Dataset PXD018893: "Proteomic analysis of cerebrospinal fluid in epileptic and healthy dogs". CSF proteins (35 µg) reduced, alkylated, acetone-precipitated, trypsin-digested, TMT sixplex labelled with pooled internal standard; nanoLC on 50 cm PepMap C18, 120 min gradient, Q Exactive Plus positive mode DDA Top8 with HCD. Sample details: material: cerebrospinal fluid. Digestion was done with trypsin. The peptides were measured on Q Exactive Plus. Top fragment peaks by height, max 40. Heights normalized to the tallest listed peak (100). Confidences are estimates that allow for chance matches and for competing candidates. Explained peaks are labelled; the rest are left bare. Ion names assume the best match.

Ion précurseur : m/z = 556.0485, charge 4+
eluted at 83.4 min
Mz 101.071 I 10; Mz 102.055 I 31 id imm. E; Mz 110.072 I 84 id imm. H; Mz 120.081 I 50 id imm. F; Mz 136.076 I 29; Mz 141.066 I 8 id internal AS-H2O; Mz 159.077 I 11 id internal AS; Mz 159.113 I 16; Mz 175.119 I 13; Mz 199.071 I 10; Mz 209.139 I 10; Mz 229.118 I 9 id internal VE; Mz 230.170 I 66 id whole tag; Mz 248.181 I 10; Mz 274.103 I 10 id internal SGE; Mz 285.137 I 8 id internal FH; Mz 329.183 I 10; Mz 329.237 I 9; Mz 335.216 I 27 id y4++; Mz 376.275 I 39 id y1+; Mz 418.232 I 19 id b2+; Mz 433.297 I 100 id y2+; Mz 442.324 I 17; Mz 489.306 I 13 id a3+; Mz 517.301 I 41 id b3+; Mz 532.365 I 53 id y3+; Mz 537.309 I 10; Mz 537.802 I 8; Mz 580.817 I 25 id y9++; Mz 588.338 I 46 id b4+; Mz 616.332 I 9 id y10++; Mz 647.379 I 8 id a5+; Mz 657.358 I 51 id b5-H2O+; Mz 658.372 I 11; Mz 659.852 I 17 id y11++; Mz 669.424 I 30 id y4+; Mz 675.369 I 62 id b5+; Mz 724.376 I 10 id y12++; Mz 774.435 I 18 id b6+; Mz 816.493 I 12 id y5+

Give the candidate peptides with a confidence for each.
1. [TMT6plex]-MGVASVESASGEAFHVGK[TMT6plex] - 99%

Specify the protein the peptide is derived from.
Alpha-2-HS-glycoprotein (AHSG, A0A8C0P2U0), residues 319 to 336.

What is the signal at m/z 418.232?
m/z 418.232 is labelled b2+, which refers to the first 2 residues (MG), charge 1+.

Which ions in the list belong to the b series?
b2, b3, b4, b5 and b6.

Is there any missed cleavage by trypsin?
None.